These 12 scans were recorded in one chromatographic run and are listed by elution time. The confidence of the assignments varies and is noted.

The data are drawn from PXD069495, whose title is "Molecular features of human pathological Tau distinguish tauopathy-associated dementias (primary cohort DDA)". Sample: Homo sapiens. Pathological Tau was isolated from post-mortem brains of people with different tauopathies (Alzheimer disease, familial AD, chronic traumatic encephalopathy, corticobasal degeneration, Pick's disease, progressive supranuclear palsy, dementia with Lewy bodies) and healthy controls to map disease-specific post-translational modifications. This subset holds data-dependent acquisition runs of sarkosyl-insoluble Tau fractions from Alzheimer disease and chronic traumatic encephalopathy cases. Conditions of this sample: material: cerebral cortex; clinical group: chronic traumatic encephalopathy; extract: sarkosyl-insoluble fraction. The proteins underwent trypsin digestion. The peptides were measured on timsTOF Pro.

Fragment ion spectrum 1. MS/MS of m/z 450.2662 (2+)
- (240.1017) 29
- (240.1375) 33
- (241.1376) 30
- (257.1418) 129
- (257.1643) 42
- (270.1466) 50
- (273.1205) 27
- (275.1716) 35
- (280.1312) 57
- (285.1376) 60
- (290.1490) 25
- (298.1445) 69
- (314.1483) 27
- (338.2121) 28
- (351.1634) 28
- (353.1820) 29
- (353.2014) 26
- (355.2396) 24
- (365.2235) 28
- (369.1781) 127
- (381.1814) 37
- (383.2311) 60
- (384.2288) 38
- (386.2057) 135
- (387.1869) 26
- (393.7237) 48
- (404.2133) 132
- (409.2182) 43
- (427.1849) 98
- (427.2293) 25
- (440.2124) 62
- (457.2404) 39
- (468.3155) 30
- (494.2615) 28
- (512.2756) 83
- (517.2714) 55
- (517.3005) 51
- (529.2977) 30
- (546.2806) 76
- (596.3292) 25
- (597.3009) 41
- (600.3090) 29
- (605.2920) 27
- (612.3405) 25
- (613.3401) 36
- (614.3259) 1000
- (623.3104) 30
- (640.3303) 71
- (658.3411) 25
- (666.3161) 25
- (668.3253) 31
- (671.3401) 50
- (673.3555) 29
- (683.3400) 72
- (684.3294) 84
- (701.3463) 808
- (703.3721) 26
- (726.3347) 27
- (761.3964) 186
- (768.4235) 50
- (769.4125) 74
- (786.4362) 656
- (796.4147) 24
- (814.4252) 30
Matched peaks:
y2 275.1716
y3 404.2133
y4 517.3005
y6 673.3555
y7 786.4362
y7 2+ 393.7237
b4 383.2311
y2-H2O 257.1643
y3-H2O 386.2057
y3-NH3 387.1869
y7-H2O 768.4235
y7-NH3 769.4125
b4-H2O 365.2235
internal IS[Dehydrated]S 270.1466
Interpretation: IIS[Dehydrated]SIEQK [45%]; else IISS[Dehydrated]IEQK [40%]
Protein's organism: Homo sapiens

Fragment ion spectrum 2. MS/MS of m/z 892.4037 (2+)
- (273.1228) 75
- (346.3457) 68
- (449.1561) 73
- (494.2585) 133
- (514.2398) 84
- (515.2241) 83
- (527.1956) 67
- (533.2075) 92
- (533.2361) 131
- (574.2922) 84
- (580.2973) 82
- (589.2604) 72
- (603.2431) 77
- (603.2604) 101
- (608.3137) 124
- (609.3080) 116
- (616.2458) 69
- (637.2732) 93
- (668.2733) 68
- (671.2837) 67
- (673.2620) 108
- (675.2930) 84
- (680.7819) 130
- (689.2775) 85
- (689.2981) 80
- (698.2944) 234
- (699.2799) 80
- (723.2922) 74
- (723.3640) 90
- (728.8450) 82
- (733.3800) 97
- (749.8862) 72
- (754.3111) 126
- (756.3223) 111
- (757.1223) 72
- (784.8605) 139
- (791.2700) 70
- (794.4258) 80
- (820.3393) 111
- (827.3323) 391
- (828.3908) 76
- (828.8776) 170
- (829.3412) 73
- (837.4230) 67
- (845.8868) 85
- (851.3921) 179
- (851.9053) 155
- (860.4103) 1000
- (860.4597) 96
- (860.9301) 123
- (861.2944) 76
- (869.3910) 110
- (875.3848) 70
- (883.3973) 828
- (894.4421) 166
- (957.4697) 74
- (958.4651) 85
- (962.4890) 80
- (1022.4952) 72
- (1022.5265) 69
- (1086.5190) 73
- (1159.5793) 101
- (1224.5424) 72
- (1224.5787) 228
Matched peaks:
y4 494.2585
y5 608.3137
y8 957.4697
y9 1086.5190
b6 698.2944
b7 827.3323
b9 2+ 515.2241
b12 2+ 689.2981
y10-CH4SO 1159.5793
b11-NH3 2+ 637.2732
b12-NH3 2+ 680.7819
prec-CH4SO 2+ 860.4103
prec-H2O 2+ 883.3973
y8 iso1 958.4651
Interpretation: ESC[Propionamide]GIHETTFNSIM[Oxidation]K [45%]

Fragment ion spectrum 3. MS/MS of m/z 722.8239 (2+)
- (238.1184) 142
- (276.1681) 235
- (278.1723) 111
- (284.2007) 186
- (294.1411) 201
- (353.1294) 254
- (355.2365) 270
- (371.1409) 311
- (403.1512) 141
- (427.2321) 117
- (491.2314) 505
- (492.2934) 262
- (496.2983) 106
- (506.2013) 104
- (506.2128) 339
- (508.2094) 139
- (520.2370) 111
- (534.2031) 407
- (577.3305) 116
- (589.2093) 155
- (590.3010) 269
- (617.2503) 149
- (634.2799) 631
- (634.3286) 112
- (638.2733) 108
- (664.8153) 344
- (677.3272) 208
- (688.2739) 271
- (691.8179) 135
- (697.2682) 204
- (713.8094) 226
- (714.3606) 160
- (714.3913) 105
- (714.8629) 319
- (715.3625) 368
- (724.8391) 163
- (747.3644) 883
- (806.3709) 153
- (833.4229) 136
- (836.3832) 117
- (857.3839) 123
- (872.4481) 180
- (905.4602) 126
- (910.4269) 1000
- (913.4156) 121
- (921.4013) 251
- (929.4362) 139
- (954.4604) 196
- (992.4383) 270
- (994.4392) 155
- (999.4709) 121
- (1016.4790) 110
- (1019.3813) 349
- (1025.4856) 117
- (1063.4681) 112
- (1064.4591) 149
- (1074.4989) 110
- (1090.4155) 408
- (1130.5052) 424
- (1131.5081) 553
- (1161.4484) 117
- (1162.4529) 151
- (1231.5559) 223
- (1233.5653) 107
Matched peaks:
y5 589.2093
y6 688.2739
y9 1019.3813
y10 1090.4155
y11 1161.4484
b3 284.2007
b4 355.2365
y5-H3PO4 491.2314
y6-H3PO4 590.3010
y7-H3PO4 677.3272
y8-H3PO4 806.3709
y9-H3PO4 921.4013
y10-H3PO4 992.4383
y11-H3PO4 1063.4681
prec-H2O 2+ 713.8094
internal ADES 403.1512
y11 iso1 1162.4529
Interpretation: GILAADESVGS[Phospho]M[Oxidation]AK [95%]
Mods: phosphorylation on S11 and oxidation on M12; Calculated monoisotopic mass: 1443.6317 Da; Cleavages seen: 5 of 13; Protein's organism: Homo sapiens; Residues whose order the peaks leave open: G1-L3, D6-S8, G10-K14

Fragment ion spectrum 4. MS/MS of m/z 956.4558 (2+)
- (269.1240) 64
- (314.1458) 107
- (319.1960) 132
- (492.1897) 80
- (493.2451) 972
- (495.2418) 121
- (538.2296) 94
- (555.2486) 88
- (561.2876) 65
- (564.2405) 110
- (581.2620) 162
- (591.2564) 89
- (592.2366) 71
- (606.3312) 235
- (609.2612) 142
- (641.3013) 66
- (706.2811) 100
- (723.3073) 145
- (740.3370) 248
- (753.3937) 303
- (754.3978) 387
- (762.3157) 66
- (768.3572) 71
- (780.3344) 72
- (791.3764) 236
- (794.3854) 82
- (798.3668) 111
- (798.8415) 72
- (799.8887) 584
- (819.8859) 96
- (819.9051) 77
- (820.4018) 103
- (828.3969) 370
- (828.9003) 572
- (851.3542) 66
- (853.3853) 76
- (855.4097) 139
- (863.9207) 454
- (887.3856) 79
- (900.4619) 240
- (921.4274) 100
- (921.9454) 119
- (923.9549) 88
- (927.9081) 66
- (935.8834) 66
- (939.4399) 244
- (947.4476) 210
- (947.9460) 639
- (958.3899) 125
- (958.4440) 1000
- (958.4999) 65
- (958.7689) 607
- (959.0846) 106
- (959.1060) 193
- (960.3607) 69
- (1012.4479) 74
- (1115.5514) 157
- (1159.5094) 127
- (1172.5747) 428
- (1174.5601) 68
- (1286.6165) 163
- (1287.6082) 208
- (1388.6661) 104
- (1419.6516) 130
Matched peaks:
y3 319.1960
y4 493.2451
y5 606.3312
y6 753.3937
y7 900.4619
y9 1115.5514
y10 1172.5747
y11 1286.6165
y14 2+ 799.8887
y15 2+ 828.3969
y16 2+ 863.9207
b4 314.1458
b8 740.3370
b11 1012.4479
b12 1159.5094
b14 1419.6516
y14-NH3 2+ 791.3764
y15-NH3 2+ 819.8859
y16-NH3 2+ 855.4097
b7-NH3 609.2612
b8-NH3 723.3073
b9-NH3 780.3344
prec-H2O 2+ 947.4476
prec-NH3 2+ 947.9460
internal GPN 269.1240
y15 2+ iso1 828.9003
Interpretation: ANAGPNTNGSQFFIC[Propionamide]TAK [99%]
Mods: propionamide on C15; Calculated monoisotopic mass: 1910.8945 Da; Cleavages seen: 11 of 17; Residues whose order the peaks leave open: A1-N2, P5-T7, S10-Q11, T16-K18

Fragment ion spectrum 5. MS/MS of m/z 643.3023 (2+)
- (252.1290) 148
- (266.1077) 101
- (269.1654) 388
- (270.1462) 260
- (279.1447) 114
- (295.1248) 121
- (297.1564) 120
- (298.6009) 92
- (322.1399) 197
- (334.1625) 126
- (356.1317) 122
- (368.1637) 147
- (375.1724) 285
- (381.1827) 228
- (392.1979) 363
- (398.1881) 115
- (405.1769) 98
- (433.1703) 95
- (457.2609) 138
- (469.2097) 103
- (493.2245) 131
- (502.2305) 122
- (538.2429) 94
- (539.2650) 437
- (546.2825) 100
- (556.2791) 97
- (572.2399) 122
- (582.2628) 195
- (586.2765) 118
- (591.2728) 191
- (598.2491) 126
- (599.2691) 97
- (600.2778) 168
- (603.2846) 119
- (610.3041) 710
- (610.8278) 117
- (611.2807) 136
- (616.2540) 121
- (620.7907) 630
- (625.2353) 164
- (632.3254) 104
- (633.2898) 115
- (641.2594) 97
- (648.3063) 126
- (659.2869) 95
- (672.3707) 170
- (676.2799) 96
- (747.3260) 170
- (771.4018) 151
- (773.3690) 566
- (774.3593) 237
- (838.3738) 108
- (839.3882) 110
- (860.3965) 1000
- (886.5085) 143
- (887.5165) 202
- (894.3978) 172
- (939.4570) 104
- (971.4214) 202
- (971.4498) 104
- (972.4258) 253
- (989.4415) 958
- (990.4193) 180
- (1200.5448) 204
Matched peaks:
y3 392.1979
y4 539.2650
y5 610.3041
y6 773.3690
y7 860.3965
y8 989.4415
y10 2+ 586.2765
b3 297.1564
b7 747.3260
b8 894.3978
y3-NH3 375.1724
y8-H2O 971.4214
y8-NH3 972.4258
b3-H2O 279.1447
b9-H2O 990.4193
a3 269.1654
internal SYA 322.1399
internal SYAF 469.2097
Interpretation: NS[Dehydrated]LESYAFNMK [85%]
Mods: dehydration on S2; Calculated monoisotopic mass: 1284.5809 Da; Cleavages seen: 7 of 10; Protein's organism: Homo sapiens; Residues whose order the peaks leave open: S2-L3, N9-K11

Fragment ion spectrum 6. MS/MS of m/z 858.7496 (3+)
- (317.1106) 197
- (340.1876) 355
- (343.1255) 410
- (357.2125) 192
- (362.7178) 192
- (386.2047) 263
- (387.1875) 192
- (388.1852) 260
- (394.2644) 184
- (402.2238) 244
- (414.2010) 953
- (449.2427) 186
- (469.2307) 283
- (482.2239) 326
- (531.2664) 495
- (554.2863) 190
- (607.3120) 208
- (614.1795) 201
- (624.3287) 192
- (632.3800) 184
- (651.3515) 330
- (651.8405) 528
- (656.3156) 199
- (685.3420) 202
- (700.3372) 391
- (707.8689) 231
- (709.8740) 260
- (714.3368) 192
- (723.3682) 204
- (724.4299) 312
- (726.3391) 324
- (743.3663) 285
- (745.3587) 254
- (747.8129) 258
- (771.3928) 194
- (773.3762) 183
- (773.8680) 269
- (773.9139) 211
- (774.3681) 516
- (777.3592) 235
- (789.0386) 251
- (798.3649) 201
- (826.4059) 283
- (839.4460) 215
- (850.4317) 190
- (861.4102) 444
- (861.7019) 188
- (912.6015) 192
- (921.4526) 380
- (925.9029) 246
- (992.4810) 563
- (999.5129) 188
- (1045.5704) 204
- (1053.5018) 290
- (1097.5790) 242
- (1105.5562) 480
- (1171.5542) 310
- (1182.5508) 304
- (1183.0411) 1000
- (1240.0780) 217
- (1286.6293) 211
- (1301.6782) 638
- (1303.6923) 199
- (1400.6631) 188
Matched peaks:
y5 724.4299
y5 2+ 362.7178
y6 839.4460
y12 2+ 709.8740
y13 2+ 773.9139
y18 2+ 1053.5018
y20 2+ 1182.5508
b3 340.1876
b4 469.2307
b17 2+ 925.9029
Interpretation: PLEEGEDEEKVSHQAGDHWLIR [65%]

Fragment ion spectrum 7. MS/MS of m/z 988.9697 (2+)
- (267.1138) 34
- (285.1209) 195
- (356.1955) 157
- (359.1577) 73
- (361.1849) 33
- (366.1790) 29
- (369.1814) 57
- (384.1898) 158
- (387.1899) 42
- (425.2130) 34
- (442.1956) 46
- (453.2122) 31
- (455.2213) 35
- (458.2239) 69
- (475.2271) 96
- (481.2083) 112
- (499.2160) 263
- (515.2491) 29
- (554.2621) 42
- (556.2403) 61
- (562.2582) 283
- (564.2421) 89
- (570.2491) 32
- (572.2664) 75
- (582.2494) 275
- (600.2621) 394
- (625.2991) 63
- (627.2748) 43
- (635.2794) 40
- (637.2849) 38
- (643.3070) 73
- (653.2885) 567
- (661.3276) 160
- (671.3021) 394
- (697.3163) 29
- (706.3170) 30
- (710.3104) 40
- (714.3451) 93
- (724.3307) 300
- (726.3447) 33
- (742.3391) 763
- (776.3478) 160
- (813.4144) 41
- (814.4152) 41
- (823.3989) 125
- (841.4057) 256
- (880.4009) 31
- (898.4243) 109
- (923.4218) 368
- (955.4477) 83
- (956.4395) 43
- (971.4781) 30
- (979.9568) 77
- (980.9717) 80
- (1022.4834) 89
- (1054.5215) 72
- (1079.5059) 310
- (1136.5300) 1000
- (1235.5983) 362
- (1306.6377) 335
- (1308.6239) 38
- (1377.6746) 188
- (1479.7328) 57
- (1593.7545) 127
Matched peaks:
y3 361.1849
y4 475.2271
y5 562.2582
y6 661.3276
y7 776.3478
y8 923.4218
y9 1022.4834
b7 570.2491
b12 955.4477
b13 1054.5215
y6-H2O 643.3070
prec-H2O 2+ 979.9568
Interpretation: GT[Dehydrated]GGVDTAAVGSVFDVSNADR [10%]; else GTGGVDT[Dehydrated]AAVGSVFDVSNADR [10%]; else GTGGVDTAAVGS[Dehydrated]VFDVSNADR [5%]; else GTGGVD[Dehydrated]TAAVGSVFDVSNADR [5%]

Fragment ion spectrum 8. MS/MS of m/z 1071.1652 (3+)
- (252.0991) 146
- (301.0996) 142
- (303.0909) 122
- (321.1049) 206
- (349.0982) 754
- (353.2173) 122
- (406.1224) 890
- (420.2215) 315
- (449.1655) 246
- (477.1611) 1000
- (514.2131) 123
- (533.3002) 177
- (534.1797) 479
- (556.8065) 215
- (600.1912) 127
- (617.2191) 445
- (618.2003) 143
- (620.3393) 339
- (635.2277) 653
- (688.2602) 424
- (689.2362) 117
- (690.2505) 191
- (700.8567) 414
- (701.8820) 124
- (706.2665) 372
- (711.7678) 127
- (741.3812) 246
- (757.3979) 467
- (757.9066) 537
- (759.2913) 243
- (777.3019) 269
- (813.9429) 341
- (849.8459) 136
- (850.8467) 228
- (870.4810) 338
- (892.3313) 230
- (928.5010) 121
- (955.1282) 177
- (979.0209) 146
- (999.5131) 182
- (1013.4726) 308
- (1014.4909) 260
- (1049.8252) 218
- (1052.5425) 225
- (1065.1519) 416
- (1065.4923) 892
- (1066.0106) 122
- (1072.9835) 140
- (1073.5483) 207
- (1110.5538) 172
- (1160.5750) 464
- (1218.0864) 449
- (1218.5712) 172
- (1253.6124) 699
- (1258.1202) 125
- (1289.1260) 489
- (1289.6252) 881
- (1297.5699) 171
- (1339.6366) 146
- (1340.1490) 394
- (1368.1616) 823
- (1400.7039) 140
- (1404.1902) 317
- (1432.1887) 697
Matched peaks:
y4 420.2215
y5 533.3002
y6 620.3393
y7 757.3979
y8 870.4810
y9 999.5131
y10 2+ 556.8065
y13 1400.7039
y13 2+ 700.8567
y15 2+ 813.9429
y17 2+ 928.5010
y18 2+ 979.0209
y19 2+ 1052.5425
y21 2+ 1160.5750
y22 2+ 1218.0864
y23 2+ 1253.6124
y24 2+ 1289.1260
y25 2+ 1339.6366
y26 2+ 1368.1616
y28 2+ 1432.1887
y28 3+ 955.1282
b2 349.0982
b3 406.1224
b4 477.1611
b5 534.1797
b6 635.2277
b7 706.2665
b8 777.3019
b9 892.3313
b6-H2O 617.2191
b7-H2O 688.2602
b8-H2O 759.2913
a2 321.1049
a4 449.1655
prec-CH4SO 3+ 1049.8252
prec-H2O 3+ 1065.1519
prec-NH3 3+ 1065.4923
y24 2+ iso1 1289.6252
y25 2+ iso1 1340.1490
Interpretation: C[Propionamide]C[Propionamide]GAGTAADTDM[Oxidation]TTQLISSNLELHSLSTGR [99%]
Mods: propionamide on C1, propionamide on C2 and oxidation on M12; Calculated monoisotopic mass: 3210.4591 Da; Cleavages seen: 20 of 29; Protein's organism: Homo sapiens; Residues whose order the peaks leave open: T10-D11, T14-Q15, S18-N20, S27-R30

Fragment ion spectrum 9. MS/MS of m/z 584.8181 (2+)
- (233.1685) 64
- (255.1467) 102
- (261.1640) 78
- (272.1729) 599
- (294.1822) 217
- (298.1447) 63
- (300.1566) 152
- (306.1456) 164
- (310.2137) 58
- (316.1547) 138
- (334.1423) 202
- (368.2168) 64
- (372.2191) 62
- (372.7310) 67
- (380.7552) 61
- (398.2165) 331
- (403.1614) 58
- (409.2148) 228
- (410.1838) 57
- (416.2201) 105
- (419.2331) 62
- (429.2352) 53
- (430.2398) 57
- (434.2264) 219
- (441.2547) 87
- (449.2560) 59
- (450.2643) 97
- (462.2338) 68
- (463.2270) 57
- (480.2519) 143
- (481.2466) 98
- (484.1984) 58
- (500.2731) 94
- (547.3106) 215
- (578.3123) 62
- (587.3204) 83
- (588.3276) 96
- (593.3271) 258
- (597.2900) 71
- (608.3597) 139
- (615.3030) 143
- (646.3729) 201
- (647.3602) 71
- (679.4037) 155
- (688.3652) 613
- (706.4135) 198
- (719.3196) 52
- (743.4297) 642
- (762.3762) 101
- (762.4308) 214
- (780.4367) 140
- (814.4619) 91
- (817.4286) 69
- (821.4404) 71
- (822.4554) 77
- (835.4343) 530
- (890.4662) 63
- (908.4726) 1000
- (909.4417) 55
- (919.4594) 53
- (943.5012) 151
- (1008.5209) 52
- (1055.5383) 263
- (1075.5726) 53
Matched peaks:
y2 294.1822
y3 409.2148
y4 480.2519
y5 593.3271
y6 706.4135
y7 821.4404
y8 908.4726
y9 1055.5383
b2 261.1640
b4 463.2270
y4-H2O 462.2338
y8-H2O 890.4662
a2 233.1685
internal LAD 300.1566
internal ADF 334.1423
internal SDIL 429.2352
Interpretation: IFSDILADFK [99%]
Mods: none; Calculated monoisotopic mass: 1167.6176 Da; Cleavages seen: 8 of 9; Protein's organism: Homo sapiens; Residues whose order the peaks leave open: F9-K10

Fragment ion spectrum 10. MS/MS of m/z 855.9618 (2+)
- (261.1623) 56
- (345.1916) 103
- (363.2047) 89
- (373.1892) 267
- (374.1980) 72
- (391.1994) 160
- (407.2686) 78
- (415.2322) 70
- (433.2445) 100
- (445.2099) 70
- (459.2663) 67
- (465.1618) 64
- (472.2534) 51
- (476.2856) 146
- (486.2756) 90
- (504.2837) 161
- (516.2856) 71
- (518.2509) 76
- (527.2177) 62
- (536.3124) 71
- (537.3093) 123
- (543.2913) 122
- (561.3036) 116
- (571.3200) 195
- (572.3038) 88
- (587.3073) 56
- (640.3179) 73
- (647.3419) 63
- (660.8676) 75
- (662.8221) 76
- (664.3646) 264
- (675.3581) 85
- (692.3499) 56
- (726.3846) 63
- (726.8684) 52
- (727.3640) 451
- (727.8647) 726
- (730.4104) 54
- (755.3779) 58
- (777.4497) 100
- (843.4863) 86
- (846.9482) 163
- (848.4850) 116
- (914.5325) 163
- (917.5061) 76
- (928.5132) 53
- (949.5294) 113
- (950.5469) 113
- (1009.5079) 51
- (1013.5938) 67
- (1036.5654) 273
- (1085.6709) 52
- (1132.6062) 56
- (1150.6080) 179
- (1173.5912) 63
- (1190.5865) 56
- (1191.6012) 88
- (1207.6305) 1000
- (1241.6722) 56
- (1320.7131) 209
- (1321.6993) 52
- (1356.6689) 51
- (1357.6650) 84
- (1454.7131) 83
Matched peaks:
y3 407.2686
y4 536.3124
y5 664.3646
y6 777.4497
y7 848.4850
y8 949.5294
y9 1036.5654
y10 1150.6080
y11 1207.6305
y12 1320.7131
y12 2+ 660.8676
b4 391.1994
b5 504.2837
b6 561.3036
y5-NH3 647.3419
y10-H2O 1132.6062
b4-H2O 373.1892
b5-H2O 486.2756
b6-H2O 543.2913
a4 363.2047
a5 476.2856
prec-H2O 2+ 846.9482
internal ATFI 433.2445
Interpretation: AATFIGNSTAIQELFK [99%]
Mods: none; Calculated monoisotopic mass: 1709.8988 Da; Cleavages seen: 10 of 15; Protein's organism: Homo sapiens; Residues whose order the peaks leave open: A1-F4, L14-K16

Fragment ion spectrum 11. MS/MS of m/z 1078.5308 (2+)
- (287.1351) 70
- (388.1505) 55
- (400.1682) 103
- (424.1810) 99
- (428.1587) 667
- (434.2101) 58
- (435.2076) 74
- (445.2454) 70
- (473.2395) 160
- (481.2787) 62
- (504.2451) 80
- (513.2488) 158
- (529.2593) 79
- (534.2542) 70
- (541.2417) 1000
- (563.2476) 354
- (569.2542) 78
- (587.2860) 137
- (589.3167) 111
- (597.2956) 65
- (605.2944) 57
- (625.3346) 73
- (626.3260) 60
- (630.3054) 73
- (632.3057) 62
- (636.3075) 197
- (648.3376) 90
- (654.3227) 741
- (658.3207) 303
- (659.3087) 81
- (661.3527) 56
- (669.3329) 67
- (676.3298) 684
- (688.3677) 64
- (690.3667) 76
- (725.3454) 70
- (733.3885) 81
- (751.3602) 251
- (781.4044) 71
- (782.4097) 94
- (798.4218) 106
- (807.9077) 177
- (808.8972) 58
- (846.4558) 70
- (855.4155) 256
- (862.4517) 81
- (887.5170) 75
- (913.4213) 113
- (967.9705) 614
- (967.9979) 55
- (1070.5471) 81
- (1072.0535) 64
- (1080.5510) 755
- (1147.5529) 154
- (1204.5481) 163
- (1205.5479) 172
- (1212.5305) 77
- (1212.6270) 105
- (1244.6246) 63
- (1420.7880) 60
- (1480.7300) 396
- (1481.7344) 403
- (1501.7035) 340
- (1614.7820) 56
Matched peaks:
y5 589.3167
y6 690.3667
y13 1480.7300
b3 287.1351
b5 563.2476
b6 676.3298
b6-H2O 658.3207
b6-NH3 659.3087
a6 648.3376
y13 iso1 1481.7344
Interpretation: ASQFELPGDFFNLTAEEIK [85%]
Mods: none; Calculated monoisotopic mass: 2155.0474 Da; Cleavages seen: 5 of 18; Protein's organism: Homo sapiens; Residues whose order the peaks leave open: A1-Q3, F4-E5, P7-L13, A15-K19

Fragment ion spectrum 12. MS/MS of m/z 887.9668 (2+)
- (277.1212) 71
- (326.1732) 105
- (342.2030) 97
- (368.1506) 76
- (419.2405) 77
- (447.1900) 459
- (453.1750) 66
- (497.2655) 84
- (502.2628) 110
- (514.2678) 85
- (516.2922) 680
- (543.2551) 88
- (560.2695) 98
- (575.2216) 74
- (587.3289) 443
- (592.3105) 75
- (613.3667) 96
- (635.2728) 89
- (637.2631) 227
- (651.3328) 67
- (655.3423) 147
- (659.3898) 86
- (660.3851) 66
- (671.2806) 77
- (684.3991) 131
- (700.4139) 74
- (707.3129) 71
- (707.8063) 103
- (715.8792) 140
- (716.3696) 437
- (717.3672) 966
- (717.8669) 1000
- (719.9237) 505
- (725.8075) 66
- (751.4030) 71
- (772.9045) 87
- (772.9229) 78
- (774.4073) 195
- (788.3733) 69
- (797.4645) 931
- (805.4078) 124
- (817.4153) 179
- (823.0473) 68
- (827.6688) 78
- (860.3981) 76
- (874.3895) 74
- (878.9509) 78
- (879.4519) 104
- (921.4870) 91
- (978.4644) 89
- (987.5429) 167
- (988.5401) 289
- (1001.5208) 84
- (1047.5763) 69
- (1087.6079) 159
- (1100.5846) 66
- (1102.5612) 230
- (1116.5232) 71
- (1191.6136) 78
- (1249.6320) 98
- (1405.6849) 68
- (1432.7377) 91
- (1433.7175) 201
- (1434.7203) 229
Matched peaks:
y3 419.2405
y4 516.2922
y5 587.3289
y6 700.4139
y7 797.4645
y8 987.5429
y9 1102.5612
y10 1249.6320
y12 1433.7175
y12 2+ 717.3672
b3 342.2030
b7 788.3733
b8 978.4644
b6-H2O 655.3423
prec-H2O 2+ 878.9509
prec-NH3 2+ 879.4519
internal DIP 326.1732
internal PSFD 447.1900
internal FDW[Trp->Kynurenin] 453.1750
internal PSFDW[Trp->Kynurenin] 637.2631
y12 2+ iso1 717.8669
y12 iso1 1434.7203
Interpretation: IDIPSFDW[Trp->Kynurenin]PIAPFPR [90%]
Mods: oxidation to kynurenine on W8; Calculated monoisotopic mass: 1773.9090 Da; Cleavages seen: 9 of 14; Protein's organism: Homo sapiens; Residues whose order the peaks leave open: I1-I3, P4-S5, F13-R15